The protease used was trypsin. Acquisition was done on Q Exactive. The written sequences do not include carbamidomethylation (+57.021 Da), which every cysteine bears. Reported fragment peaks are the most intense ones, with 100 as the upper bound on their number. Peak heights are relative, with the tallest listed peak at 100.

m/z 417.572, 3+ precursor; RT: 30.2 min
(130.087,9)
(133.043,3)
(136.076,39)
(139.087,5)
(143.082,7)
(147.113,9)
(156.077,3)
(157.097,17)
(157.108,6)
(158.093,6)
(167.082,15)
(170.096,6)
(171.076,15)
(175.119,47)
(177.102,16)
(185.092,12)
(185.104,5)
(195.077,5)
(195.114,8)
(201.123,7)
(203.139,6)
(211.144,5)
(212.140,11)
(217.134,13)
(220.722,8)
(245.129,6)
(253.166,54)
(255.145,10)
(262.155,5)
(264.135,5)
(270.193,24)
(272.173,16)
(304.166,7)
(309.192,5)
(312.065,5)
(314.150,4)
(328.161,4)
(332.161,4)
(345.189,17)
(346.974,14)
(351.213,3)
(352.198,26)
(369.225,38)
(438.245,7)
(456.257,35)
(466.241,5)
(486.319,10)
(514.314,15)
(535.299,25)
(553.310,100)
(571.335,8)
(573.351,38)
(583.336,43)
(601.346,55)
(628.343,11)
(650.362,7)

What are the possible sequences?
LRPFSPPSPPR
Probability: 99%

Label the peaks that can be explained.
553.31 y5 | 601.35 b5 | 253.17 b2-NH3 | 175.12 y1 | 583.34 b5-H2O | 573.35 a5 | 369.23 y3 | 456.26 y4 | 352.20 y3-NH3 | 535.30 y5-H2O | 270.19 b2 | 157.10 internal SP-CO | 272.17 y2 | 514.31 b4 | 167.08 internal SP-H2O | 217.13 internal PF-CO | 185.09 internal SP | 486.32 a4 | 255.15 y2-NH3 | 195.11 internal PP | 650.36 y6 | 438.25 y4-H2O | 245.13 internal PF | 158.09 y1-NH3 | 157.11 y1-H2O | 314.15 internal PFS-H2O | 332.16 internal PFS | 351.21 y3-H2O

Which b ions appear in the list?
b2, b4 and b5.

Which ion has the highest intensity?
At m/z 553.310 the ion is y5, which denotes the last 5 residues (PSPPR), charge 1+.

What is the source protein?
SMB domain-containing protein (F6VTD3), residues 139 to 149.

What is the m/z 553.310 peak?
The signal at m/z 553.310 is annotated y5: the last 5 residues (PSPPR), charge 1+.